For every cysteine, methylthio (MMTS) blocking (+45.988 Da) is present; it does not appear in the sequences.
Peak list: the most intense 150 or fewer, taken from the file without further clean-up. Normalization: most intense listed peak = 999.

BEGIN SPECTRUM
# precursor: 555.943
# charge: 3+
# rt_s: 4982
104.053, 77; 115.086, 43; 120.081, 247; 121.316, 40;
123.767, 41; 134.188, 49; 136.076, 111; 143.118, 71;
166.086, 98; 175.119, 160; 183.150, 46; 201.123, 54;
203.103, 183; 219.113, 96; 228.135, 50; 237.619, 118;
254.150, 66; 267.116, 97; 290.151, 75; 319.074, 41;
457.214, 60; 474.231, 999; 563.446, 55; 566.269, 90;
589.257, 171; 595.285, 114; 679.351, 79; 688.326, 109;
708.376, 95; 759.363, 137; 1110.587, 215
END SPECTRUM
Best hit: YMLSALVEAVDPSDR
Conf.: almost certain, 99%
Mods: none
Chemical formula: C72H116N18O25S
Share of listed intensity explained: 57%
Bonds covered: 7 of 14
From protein: Zona pellucida sperm-binding protein 4 (ZP4, A0AAD8G097)
Protein positions: 119-133
Precursor neutral mass: 1664.807 Da
Labelled peaks:
175.119  y1
474.231  y4
237.619  y4^2
589.257  y5
688.326  y6
759.363  y7
566.269  b5
679.351  b6
267.116  a2
201.123  LS internal
104.053  imm M
136.076  imm Y

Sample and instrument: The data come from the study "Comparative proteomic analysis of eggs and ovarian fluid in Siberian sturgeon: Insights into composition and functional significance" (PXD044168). Sample organism: Acipenser baerii. The peptides come from proteins digested with trypsin. Note that the instrument was Orbitrap Exploris 480.